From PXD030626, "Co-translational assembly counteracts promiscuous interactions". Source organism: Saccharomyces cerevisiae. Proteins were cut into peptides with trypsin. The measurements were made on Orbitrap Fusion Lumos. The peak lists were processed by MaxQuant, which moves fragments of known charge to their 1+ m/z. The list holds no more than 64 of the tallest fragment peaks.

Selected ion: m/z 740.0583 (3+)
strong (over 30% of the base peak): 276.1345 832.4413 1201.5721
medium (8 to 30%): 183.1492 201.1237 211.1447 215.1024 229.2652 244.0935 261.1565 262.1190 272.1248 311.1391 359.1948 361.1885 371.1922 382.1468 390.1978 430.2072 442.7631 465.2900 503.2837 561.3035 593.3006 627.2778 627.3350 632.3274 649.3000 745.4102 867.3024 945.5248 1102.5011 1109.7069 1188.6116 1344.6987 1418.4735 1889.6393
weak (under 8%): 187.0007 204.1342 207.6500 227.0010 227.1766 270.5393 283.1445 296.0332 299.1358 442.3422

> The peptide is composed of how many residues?
Residues: 21.

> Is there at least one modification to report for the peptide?
No, there is none to report.

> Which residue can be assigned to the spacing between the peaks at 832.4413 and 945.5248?
The difference is 113.0835, which corresponds to leucine or isoleucine (L/I), residue mass 113.0841.

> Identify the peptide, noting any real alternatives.
SIFNVVDVGVDQLSIELEGGK
Confidence in the match: 99%

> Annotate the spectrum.
832.4413 y8
745.4102 y7
945.5248 y9
201.1237 b2
632.3274 y6
1188.6116 y11
261.1565 y3
272.1248 internal DVG
262.1190 internal FN
561.3035 b5
244.0935 internal DQ
390.1978 y4
1344.6987 y13
371.1922 internal VDVG
361.1885 internal FNV
215.1024 internal VD
503.2837 y5
204.1342 y2

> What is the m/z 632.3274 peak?
The ion at m/z 632.3274 is y6, corresponding to the last 6 residues (ELEGGK), charge 1+.

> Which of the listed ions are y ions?
y2, y3, y4, y5, y6, y7, y8, y9, y11 and y13.